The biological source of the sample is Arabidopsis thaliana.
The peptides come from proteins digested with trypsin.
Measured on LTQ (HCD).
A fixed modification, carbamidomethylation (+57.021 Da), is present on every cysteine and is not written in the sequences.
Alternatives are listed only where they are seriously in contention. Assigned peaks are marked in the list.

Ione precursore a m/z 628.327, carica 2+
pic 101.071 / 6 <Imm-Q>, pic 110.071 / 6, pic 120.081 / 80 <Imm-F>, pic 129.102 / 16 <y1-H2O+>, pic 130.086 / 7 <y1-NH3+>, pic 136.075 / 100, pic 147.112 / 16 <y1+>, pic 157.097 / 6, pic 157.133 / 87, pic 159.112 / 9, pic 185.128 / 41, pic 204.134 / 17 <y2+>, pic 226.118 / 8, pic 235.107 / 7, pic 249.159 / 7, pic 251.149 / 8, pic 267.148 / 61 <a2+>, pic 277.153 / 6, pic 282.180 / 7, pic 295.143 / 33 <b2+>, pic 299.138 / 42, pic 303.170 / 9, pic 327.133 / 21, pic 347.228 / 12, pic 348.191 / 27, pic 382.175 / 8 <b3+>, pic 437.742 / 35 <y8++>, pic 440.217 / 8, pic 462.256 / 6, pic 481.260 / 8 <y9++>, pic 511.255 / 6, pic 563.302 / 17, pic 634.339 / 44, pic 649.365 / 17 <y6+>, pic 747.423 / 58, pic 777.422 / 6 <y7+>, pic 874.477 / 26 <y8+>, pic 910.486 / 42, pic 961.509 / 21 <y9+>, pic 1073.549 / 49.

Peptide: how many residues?
11 residues long.

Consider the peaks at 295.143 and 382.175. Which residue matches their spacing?
A residue mass of 87.032, that of serine (S), matches the observed gap of 87.032.

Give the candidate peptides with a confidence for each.
#1 FFSPQGQFLGK, near certain, 99%

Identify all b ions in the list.
b2 and b3.

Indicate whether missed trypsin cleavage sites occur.
No, none.

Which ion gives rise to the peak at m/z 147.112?
Peak at m/z 147.112, assigned y1+: the last residue (K), charge 1+.